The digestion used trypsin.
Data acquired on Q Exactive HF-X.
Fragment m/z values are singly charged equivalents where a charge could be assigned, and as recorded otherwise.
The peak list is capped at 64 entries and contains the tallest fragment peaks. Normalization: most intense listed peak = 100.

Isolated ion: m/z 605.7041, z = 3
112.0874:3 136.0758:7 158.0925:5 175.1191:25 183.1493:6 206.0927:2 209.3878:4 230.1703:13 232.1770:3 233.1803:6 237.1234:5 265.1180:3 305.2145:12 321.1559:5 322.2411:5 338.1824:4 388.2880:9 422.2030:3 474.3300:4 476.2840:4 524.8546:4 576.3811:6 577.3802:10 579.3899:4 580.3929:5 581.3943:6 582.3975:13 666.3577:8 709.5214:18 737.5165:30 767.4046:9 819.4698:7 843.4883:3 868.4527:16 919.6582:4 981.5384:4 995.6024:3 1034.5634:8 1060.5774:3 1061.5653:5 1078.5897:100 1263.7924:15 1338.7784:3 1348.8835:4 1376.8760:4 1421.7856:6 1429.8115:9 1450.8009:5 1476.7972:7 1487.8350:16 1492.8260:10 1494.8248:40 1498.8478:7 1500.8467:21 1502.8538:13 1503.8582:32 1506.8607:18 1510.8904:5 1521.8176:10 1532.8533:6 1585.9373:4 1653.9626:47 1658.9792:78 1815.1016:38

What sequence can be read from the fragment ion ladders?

The 3+ precursor ion, m/z 605.7041, has neutral mass 1814.090 Da.

With water plus a proton (19.018) as the starting point, the y ladder from the C-terminus reads:
y1 175.1191: +156.1013 = R
y2 338.1824: +163.0633 = Y
y 666.3577: +328.1753 = residues left unassigned
y 767.4046: +101.0469 = T
y 868.4527: +101.0481 = T
y 981.5384: +113.0857 = L/I
y 1078.5897: +97.0513 = P
Step from the last y ion to MH+: 736.51 = K(+304.21) with the terminal +304.21

b series | from N-terminus | start H+ (1.007):
b1 737.5165: +736.5092 = K(+304.21) with the terminal +304.21
b 1263.7924: +526.2759 = residues left unassigned
b 1376.8760: +113.0836 = L/I
Remaining mass between the last b ion and MH+ - H2O: 420.21 = residues left unassigned

Joining the ladders at b 1263.7924 and y 666.3577: 114.05 = perhaps N, or G + G
Joining the ladders at b 1376.8760 and y 338.1824: 101.05 = T

From these steps alone: [TMTpro]-K[TMTpro]PLTT[114.05 Da]LTYR. L stands for leucine or isoleucine, which have the same mass.

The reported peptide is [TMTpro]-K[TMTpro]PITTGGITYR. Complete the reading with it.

Gap 114.05 -> GG (114.043)
The peptide's calculated mass is 1814.091 Da.

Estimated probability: 99%
Annotated peaks: y10+ = 1078.59, p+ = 1815.10, b1+ = 737.52, y1+ = 175.12, a1+ = 709.52, y8+ = 868.45, b7+ = 1263.79, whole tag = 305.21, y7+ = 767.40, y6+ = 666.36, imm Y = 136.08, y1-NH3+ = 158.09, y10-NH3+ = 1061.57, y2-NH3+ = 321.16, b8+ = 1376.88, y9+ = 981.54, b3++ = 474.33, a3+ = 919.66, a8+ = 1348.88, b4++ = 524.85, y2+ = 338.18, y3-NH3+ = 422.20, imm R-NH3 = 112.09, y10-H2O+ = 1060.58